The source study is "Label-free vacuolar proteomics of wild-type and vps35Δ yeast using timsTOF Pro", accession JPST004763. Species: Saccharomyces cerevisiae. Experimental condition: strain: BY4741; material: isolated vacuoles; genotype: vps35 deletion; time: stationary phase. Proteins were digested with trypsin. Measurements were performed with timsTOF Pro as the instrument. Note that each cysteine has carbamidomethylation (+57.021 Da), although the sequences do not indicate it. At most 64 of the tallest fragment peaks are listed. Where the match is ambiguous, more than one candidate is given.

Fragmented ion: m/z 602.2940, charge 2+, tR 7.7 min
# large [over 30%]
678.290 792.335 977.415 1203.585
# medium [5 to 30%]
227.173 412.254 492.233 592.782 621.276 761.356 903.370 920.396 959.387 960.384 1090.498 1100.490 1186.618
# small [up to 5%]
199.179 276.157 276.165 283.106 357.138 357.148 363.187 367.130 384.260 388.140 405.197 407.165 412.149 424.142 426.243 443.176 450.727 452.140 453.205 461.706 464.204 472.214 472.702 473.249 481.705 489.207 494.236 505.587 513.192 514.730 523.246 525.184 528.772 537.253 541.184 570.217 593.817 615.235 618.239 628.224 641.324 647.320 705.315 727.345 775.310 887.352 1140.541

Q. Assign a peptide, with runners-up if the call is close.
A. LIGQNGEESEK (99%)

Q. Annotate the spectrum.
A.
199.179 a2
227.173 b2
276.157 y2
357.148 internal GQNG
363.187 y3
384.260 a4
412.254 b4
489.207 y9 2+
492.233 y4
621.276 y5
678.290 y6
775.310 y7-NH3
792.335 y7
903.370 y8-NH3
920.396 y8
960.384 y9-NH3
977.415 y9
1090.498 y10
1203.585 prec

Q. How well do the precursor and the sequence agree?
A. The calculated m/z is 602.2962, so the error is -3.7 ppm.